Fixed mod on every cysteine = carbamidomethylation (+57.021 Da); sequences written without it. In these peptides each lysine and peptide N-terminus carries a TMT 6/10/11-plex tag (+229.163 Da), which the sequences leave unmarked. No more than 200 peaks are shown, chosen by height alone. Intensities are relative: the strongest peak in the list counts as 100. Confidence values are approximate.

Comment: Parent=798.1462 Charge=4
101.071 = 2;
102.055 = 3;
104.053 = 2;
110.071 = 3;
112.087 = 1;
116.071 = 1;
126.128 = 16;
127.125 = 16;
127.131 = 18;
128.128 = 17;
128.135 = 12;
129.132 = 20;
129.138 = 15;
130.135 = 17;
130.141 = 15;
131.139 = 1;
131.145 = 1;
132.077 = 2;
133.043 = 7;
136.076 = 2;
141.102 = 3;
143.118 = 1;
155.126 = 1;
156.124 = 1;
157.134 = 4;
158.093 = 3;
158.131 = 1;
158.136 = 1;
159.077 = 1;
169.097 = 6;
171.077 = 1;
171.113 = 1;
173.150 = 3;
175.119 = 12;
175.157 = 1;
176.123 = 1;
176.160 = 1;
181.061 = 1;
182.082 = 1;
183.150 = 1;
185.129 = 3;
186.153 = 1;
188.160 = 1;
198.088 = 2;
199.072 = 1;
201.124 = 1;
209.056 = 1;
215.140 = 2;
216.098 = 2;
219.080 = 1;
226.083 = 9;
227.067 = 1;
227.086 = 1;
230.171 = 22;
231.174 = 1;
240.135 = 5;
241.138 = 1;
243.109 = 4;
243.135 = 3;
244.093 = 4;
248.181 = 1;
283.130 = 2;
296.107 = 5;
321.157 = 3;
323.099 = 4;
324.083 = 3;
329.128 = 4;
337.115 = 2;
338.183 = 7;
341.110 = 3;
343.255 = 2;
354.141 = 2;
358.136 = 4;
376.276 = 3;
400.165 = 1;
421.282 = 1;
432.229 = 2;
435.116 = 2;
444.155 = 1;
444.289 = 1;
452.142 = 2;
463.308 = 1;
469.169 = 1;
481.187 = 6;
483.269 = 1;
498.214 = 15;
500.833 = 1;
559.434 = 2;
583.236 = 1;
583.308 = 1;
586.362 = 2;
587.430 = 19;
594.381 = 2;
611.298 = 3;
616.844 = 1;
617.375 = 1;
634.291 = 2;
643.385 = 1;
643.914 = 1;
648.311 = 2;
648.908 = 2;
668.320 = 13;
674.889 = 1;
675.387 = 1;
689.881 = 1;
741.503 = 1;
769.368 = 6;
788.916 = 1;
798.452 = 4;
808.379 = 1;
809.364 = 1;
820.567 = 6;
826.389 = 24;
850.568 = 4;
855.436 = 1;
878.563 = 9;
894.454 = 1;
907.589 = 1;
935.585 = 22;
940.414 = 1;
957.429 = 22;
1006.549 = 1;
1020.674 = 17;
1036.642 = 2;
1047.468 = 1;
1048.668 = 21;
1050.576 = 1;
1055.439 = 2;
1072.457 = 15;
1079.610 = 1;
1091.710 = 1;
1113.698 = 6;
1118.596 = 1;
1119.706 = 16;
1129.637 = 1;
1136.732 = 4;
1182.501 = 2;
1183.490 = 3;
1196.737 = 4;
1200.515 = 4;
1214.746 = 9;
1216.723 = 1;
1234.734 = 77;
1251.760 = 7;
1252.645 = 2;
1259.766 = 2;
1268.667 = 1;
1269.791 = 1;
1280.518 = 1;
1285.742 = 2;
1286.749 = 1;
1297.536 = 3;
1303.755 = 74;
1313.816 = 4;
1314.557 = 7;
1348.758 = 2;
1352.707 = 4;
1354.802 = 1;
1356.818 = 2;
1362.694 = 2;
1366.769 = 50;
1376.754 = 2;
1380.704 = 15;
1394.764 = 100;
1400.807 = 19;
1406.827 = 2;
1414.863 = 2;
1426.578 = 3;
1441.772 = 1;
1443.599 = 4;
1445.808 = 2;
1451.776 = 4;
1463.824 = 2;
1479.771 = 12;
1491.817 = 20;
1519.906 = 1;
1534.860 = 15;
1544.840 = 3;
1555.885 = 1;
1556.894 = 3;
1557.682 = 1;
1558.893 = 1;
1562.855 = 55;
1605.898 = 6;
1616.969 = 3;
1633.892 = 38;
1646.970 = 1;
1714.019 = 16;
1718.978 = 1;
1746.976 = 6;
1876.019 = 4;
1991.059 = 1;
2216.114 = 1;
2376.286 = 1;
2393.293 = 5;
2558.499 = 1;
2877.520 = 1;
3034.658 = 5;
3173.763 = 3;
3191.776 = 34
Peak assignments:
| m/z | ion |
|---|---|
| 175.12 | y(1) +R |
| 338.18 | y(2) +Y |
| 498.21 | y(3) +C |
| 611.30 | y(4) +I |
| 668.32 | y(5) +G |
| 769.37 | y(6) +T |
| 826.39 | y(7) +G |
| 957.43 | y(8) +M |
| 1072.46 | y(9) +D |
| 1200.52 | y(10) +Q |
| 1314.56 | y(11) +N |
| 1443.60 | y(12) +E |
| 587.43 | b(1) +K |
| 741.50 | b(3) +PG |
| 878.56 | b(4) +H |
| 935.59 | b(5) +G |
| 1048.67 | b(6) +I |
| 1119.71 | b(7) +A |
| 1234.73 | b(8) +D |
| 1394.76 | b(9) +C |
| 1491.82 | b(10) +P |
| 1562.86 | b(11) +A |
| 1633.89 | b(12) +A |
| 1746.98 | b(13) +L |
| 1876.02 | b(14) +E |
| 158.09 | y(1)-NH3 |
| 321.16 | y(2)-NH3 |
| 481.19 | y(3)-NH3 |
| 808.38 | y(7)-H2O |
| 809.36 | y(7)-NH3 |
| 1055.44 | y(9)-NH3 |
| 1182.50 | y(10)-H2O |
| 1183.49 | y(10)-NH3 |
| 1297.54 | y(11)-NH3 |
| 1426.58 | y(12)-NH3 |
| 1216.72 | b(8)-H2O |
| 1376.75 | b(9)-H2O |
| 1544.84 | b(11)-H2O |
| 2216.11 | b(17)-NH3 |
| 559.43 | a(1) |
| 850.57 | a(4) |
| 907.59 | a(5) |
| 1020.67 | a(6) |
| 1091.71 | a(7) |
| 1366.77 | a(9) |
| 1463.82 | a(10) |
| 1534.86 | a(11) |
| 1605.90 | a(12) |
| 1718.98 | a(13) |
| 141.10 | PA-CO internal |
| 143.12 | GI-CO internal |
| 157.13 | IA-CO internal |
| 159.08 | GT internal |
| 169.10 | PA internal |
| 171.11 | GI internal |
| 185.13 | IA internal |
| 198.09 | GTG-H2O internal |
| 215.14 | LE-CO internal |
| 216.10 | GTG internal |
| 226.08 | EN-H2O internal |
| 240.14 | PAA internal |
| 243.11 | NQ internal |
| 243.14 | LE internal |
| 244.09 | EN internal |
| 329.13 | CPA internal |
| 358.14 | NQD internal |
| 400.17 | CPAA internal |
| 444.16 | ADCP internal |
| 101.07 | imm(Q) |
| 102.06 | imm(E) |
| 104.05 | imm(M) |
| 110.07 | imm(H) |
| 112.09 | imm(R-NH3) |
| 133.04 | imm(C(cam)) |
| 136.08 | imm(Y) |
| 230.17 | tag ion |
| 126.13 | tag reporter |
| 127.13 | tag reporter |
| 127.13 | tag reporter |
| 128.13 | tag reporter |
| 128.14 | tag reporter |
| 129.13 | tag reporter |
| 129.14 | tag reporter |
| 130.14 | tag reporter |
| 130.14 | tag reporter |
| 131.14 | tag reporter |
| 131.15 | tag reporter |
| 176.12 | y(1) iso1 |
| 227.09 | EN-H2O internal iso1 |
| 231.17 | tag ion iso1 |
| 241.14 | PAA internal iso1 |
Best candidate: KPGHGIADCPAALENQDMGTGICYR 0.99
PTMs: only the fixed ones
Molecular formula: C129[13C]8H219N37[15N]2O42S3
Precursor error: -0.4 ppm
Share of listed intensity explained: 71%
Protein's organism: Homo sapiens
Measured neutral mass: 3188.556 Da
Order not shown by the fragments: P2-G3

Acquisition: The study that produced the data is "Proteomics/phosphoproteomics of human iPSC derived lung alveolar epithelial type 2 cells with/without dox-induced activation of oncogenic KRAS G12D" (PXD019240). The specimen is from Homo sapiens. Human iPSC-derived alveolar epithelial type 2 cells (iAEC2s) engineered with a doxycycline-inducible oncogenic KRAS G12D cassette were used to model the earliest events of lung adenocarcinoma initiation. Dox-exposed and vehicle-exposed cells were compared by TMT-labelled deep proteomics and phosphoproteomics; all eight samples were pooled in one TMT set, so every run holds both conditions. Sample details: strain: iPSC line with NKX2-1 GFP and SFTPC tdTomato reporters; material: iPSC-derived alveolar epithelial type 2 cells; genotype: doxycycline-inducible KRAS G12D in AAVS1; extract: whole proteome; tmt mix: doxycycline vs vehicle. enzyme=trypsin. Note that the instrument was Q Exactive HF-X. These are deconvoluted peaks, so an ion of higher charge, the precursor included, can appear at its 1+ m/z.